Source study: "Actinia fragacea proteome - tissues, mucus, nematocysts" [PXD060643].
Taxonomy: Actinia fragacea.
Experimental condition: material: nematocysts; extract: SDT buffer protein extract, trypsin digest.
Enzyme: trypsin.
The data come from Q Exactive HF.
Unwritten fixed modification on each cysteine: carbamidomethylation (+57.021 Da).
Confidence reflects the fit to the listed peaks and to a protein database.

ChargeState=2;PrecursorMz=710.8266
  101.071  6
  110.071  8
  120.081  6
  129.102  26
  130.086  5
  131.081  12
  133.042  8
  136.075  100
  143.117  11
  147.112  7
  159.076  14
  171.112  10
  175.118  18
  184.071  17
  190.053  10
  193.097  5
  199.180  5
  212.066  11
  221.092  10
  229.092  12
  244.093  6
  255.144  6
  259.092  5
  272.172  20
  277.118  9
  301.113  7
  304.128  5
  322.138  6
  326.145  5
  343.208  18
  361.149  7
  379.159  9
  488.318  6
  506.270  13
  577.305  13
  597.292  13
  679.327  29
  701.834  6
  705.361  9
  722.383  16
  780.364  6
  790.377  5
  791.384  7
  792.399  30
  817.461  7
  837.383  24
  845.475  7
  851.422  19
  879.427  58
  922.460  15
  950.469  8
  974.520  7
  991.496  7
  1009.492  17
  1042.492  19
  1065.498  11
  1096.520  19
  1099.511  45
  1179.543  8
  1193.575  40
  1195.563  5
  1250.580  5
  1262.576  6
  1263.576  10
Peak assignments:
ion	m/z
y1 +R	175.12
y2 +P	272.17
y3 +A	343.21
y4 +Y	506.27
y5 +A	577.31
y6 +Q	705.36
y7 +S	792.40
y8 +S	879.43
y9 +Y	1042.49
y10 +G	1099.51
y11 +Y	1262.58
b2 +SA	159.08
b3 +Y	322.14
b4 +G	379.16
y2-NH3	255.14
b3-H2O	304.13
b4-H2O	361.15
a2	131.08
internal-YG-CO	193.10
internal-YG	221.09
immonium Q	101.07
immonium Y	136.08
Putative peptide: SAYGYSSQAYAPR, probability 99%
Modifications: none | Monoisotopic mass: 1419.6419 Da | Error: -2.3 ppm | Bonds covered: 11 of 12 | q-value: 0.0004 | Source protein: Tight junction protein ZO-1-like isoform X1 (LOC116307187, A0A6P8J083) | Position in protein: 1461-1473 | Measured neutral mass: 1419.639 Da